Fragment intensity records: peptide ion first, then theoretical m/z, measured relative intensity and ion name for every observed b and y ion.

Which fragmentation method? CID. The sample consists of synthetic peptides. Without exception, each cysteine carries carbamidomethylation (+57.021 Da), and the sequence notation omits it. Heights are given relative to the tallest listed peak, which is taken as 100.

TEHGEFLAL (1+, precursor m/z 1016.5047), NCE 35
368.156: 2 [b3]
554.221: 10 [b5]
701.289: 22 [b6]
786.414: 28 [y7]
814.373: 66 [b7]
885.410: 100 [b8]

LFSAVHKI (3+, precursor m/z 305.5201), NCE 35
248.666: 2 [y4²⁺]
260.197: 2 [y2]
261.160: 10 [b2]
328.182: 66 [b6²⁺]
392.229: 6 [b7²⁺]
397.256: 4 [y3]
401.235: 100 [y7²⁺]
496.324: 3 [y4]
567.361: 1 [y5]

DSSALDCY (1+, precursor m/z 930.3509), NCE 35
342.112: 16 [y2]
361.135: 5 [b4]
457.139: 17 [y3]
474.219: 30 [b5]
570.223: 24 [y4]
589.246: 40 [b6]
641.260: 20 [y5]
728.292: 23 [y6]
749.277: 100 [b7]
815.324: 3 [y7]

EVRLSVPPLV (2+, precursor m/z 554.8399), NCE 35
328.223: 3 [y3]
385.219: 1 [b3]
391.232: 3 [b7²⁺]
425.276: 100 [y4]
439.758: 8 [b8²⁺]
440.784: 3 [y8²⁺]
490.319: 2 [y9²⁺]
496.300: 39 [b9²⁺]
498.303: 2 [b4]
524.344: 3 [y5]
585.336: 1 [b5]
684.404: 94 [b6]
724.460: 2 [y7]
781.457: 3 [b7]
880.561: 2 [y8]
991.594: 2 [b9]

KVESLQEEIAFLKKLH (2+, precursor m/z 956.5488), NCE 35
357.213: 1 [b3]
397.256: 6 [y3]
525.351: 5 [y4]
557.329: 3 [b5]
564.301: 1 [b10²⁺]
638.435: 6 [y5]
678.388: 2 [y11²⁺]
685.388: 4 [b6]
694.377: 2 [b12²⁺]
758.424: 1 [b13²⁺]
778.446: 5 [y13²⁺]
785.503: 9 [y6]
814.430: 8 [b7]
822.472: 18 [b14²⁺]
842.967: 15 [y14²⁺]
856.540: 13 [y7]
879.014: 100 [b15²⁺]
892.501: 13 [y15²⁺]
943.473: 4 [b8]
969.624: 4 [y8]
1056.557: 9 [b9]
1098.667: 6 [y9]
1127.594: 10 [b10]
1227.710: 8 [y10]
1274.663: 10 [b11]
1355.768: 6 [y11]
1387.747: 16 [b12]
1468.852: 2 [y12]
1515.842: 8 [b13]
1555.884: 4 [y13]
1643.937: 9 [b14]
1757.021: 15 [b15]

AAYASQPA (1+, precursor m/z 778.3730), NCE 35
306.145: 2 [b3]
377.182: 6 [b4]
464.214: 7 [b5]
473.235: 1 [y5]
592.273: 100 [b6]
636.299: 3 [y6]
689.325: 3 [b7]

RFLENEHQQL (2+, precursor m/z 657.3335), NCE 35
260.160: 5 [y2]
388.219: 3 [y3]
417.261: 4 [b3]
449.207: 6 [y7²⁺]
463.728: 13 [b7²⁺]
505.749: 2 [y8²⁺]
525.278: 11 [y4]
527.757: 78 [b8²⁺]
546.303: 12 [b4]
579.283: 3 [y9²⁺]
591.786: 100 [b9²⁺]
768.363: 8 [y6]
789.389: 22 [b6]
897.406: 1 [y7]
926.448: 47 [b7]
1054.506: 27 [b8]

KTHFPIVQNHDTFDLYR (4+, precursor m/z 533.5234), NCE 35
175.119: 4 [y1]
226.137: 2 [y3²⁺]
257.642: 7 [b4²⁺]
283.650: 2 [y4²⁺]
306.169: 6 [b5²⁺]
338.182: 12 [y2]
356.170: 1 [y8³⁺]
357.184: 2 [y5²⁺]
362.711: 18 [b6²⁺]
367.209: 14 [b3]
401.552: 8 [b10³⁺]
407.708: 2 [y6²⁺]
412.245: 18 [b7²⁺]
436.870: 2 [y10³⁺]
439.895: 22 [b11³⁺]
451.266: 21 [y3]
465.222: 4 [y7²⁺]
469.893: 11 [y11³⁺]
473.577: 13 [b12³⁺]
476.274: 4 [b8²⁺]
507.588: 7 [y12³⁺]
514.277: 30 [b4]
522.600: 6 [b13³⁺]
539.939: 33 [y13³⁺]
560.943: 10 [b14³⁺]
566.293: 26 [y4]
588.962: 6 [y14³⁺]
590.773: 11 [y9²⁺]
598.637: 2 [b15³⁺]
601.825: 3 [b10²⁺]
611.330: 1 [b5]
634.648: 4 [y15³⁺]
652.992: 2 [b16³⁺]
654.802: 19 [y10²⁺]
659.339: 4 [b11²⁺]
668.331: 15 [y16³⁺]
704.336: 100 [y11²⁺]
709.862: 16 [b12²⁺]
713.362: 14 [y5]
724.414: 4 [b6]
760.878: 21 [y12²⁺]
783.397: 3 [b13²⁺]
809.405: 58 [y13²⁺]
814.409: 15 [y6]
823.482: 2 [b7]
840.910: 9 [b14²⁺]
882.939: 2 [y14²⁺]
897.452: 2 [b15²⁺]
929.436: 7 [y7]
1066.495: 1 [y8]

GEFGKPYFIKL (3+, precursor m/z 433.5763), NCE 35
187.071: 10 [b2]
334.140: 1 [b3]
390.736: 1 [y6²⁺]
483.295: 9 [y8²⁺]
556.829: 100 [y9²⁺]
584.313: 8 [b10²⁺]

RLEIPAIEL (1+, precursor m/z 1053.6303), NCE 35
399.235: 35 [b3]
512.319: 24 [b4]
542.318: 15 [y5]
655.403: 3 [y6]
680.409: 12 [b6]
793.493: 17 [b7]
922.536: 100 [b8]

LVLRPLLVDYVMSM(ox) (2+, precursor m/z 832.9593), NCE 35
253.085: 15 [y2]
326.244: 2 [b3]
384.126: 42 [y3]
482.345: 15 [b4]
483.194: 13 [y4]
510.334: 2 [b9²⁺]
579.398: 4 [b5]
591.866: 10 [b10²⁺]
641.400: 22 [b11²⁺]
646.258: 18 [y5]
670.341: 8 [y11²⁺]
692.482: 23 [b6]
706.920: 17 [b12²⁺]
726.883: 15 [y12²⁺]
750.436: 38 [b13²⁺]
761.284: 31 [y6]
776.417: 30 [y13²⁺]
805.566: 37 [b7]
860.353: 12 [y7]
904.634: 59 [b8]
973.437: 7 [y8]
1019.661: 21 [b9]
1086.521: 1 [y9]
1182.724: 38 [b10]
1183.574: 27 [y10]
1281.793: 100 [b11]
1339.675: 5 [y11]
1412.833: 58 [b12]
1499.865: 19 [b13]

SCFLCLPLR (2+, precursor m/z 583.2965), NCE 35
175.119: 3 [y1]
248.070: 29 [b2]
288.203: 3 [y2]
385.256: 77 [y3]
386.231: 6 [y6²⁺]
395.138: 40 [b3]
459.765: 6 [y7²⁺]
498.340: 50 [y4]
508.222: 52 [b4]
539.780: 8 [y8²⁺]
658.370: 87 [y5]
668.253: 17 [b5]
771.455: 65 [y6]
781.337: 40 [b6]
878.390: 2 [b7]
918.523: 100 [y7]
991.474: 5 [b8]